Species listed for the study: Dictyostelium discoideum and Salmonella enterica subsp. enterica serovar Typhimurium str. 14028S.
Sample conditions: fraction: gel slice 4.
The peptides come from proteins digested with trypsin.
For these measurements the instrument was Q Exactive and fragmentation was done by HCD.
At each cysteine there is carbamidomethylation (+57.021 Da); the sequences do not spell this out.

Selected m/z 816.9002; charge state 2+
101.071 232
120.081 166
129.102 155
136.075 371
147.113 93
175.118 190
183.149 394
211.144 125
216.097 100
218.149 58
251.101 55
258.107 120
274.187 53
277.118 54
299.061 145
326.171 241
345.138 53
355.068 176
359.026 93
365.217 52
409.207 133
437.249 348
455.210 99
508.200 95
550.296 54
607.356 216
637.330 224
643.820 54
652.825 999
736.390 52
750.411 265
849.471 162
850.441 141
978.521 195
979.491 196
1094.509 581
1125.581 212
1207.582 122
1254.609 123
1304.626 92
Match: YSQEFEVLSNAFAK 99%
Mods: none | Theoretical neutral mass: 1631.7831 Da | Share of listed intensity explained: 33% | Bonds covered: 10 of 13 | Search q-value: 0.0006 | From protein: AAA ATPase domain-containing protein (DD8-14, Q58A41) | Protein positions: 521-534 | Order taken from the database: Y1-S2, Q3-E4, N10-A11
Peaks accounted for:
101.071 232 imm Q
120.081 166 imm F
129.102 155 y1-H2O
136.075 371 imm Y
147.113 93 y1
175.118 190 unknown
183.149 394 unknown
211.144 125 unknown
216.097 100 unknown
218.149 58 y2
251.101 55 b2
258.107 120 unknown
274.187 53 unknown
277.118 54 unknown
299.061 145 unknown
326.171 241 unknown
345.138 53 SQE internal
355.068 176 unknown
359.026 93 unknown
365.217 52 y3
409.207 133 unknown
437.249 348 unknown
455.210 99 unknown
508.200 95 b4
550.296 54 y5
607.356 216 unknown
637.330 224 y6
643.820 54 unknown
652.825 999 unknown
736.390 52 unknown
750.411 265 y7
849.471 162 y8
850.441 141 unknown
978.521 195 y9
979.491 196 unknown
1094.509 581 unknown
1125.581 212 y10
1207.582 122 unknown
1254.609 123 unknown
1304.626 92 unknown